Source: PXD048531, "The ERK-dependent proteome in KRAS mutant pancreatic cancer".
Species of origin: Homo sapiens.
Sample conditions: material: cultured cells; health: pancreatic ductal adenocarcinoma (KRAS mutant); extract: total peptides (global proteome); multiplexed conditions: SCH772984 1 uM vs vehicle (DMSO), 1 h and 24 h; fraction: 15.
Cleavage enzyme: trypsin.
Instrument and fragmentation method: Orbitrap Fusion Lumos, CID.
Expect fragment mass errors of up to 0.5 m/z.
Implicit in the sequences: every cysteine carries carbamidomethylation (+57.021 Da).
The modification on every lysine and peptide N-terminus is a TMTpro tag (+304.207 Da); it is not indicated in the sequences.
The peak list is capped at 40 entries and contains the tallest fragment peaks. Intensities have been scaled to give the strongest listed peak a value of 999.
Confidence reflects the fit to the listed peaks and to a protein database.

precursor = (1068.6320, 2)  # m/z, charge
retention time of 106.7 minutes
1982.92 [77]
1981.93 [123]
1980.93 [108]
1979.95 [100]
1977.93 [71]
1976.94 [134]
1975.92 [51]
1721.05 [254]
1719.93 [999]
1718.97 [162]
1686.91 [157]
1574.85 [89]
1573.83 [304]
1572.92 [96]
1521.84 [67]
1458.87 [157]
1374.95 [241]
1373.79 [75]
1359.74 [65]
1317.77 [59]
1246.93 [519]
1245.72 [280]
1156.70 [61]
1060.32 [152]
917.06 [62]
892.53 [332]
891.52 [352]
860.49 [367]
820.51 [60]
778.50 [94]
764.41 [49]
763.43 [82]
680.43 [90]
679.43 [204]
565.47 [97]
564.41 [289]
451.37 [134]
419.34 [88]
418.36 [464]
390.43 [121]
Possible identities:
- LPTFGAPEQLVDLK - 99%
PTMs: only the fixed ones
Intensity explained: 38%
Bond coverage: 7 of 13
From protein: E3 ubiquitin/ISG15 ligase TRIM25 (TRIM25, Q14258)
Location: 403-416
Species: Homo sapiens
Stretches of unproven order: P2-F4, A6-L10
Fragment ions:
451.37,y1
564.41,y2
679.43,y3
778.50,y4
1373.79,y10
1718.97,y13
418.36,b1
763.43,b4
820.51,b5
1572.92,b12
390.43,a1
891.52,b6 or y5
1245.72,y8 or b9
419.34,b1 iso1
565.47,y2 iso1
680.43,y3 iso1
764.41,b4 iso1